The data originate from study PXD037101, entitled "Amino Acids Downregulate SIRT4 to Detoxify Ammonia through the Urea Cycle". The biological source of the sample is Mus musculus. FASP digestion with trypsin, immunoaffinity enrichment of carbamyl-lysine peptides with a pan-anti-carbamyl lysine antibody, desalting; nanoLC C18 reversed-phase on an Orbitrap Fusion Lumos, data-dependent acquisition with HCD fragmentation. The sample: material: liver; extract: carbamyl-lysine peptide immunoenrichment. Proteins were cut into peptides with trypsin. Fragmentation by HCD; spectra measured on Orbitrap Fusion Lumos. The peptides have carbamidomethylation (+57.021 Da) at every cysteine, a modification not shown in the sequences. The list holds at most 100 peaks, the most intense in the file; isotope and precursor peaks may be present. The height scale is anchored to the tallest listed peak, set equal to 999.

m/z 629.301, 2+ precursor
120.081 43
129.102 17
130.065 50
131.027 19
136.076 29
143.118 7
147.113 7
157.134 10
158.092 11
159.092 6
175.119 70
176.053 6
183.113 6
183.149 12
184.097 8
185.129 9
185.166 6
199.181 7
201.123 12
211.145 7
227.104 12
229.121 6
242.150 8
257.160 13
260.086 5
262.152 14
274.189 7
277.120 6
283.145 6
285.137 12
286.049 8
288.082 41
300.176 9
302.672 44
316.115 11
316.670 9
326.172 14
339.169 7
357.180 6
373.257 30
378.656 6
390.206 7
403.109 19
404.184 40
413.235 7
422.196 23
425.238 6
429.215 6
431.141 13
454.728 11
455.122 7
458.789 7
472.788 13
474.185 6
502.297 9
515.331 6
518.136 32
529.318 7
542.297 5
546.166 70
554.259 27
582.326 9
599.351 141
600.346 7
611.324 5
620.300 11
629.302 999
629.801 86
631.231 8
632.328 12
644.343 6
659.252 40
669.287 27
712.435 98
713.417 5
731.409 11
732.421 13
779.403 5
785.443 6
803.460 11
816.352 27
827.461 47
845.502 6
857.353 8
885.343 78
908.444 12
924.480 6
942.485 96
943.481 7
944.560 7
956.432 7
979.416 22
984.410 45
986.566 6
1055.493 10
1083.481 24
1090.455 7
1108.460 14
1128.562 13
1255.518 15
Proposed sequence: not identified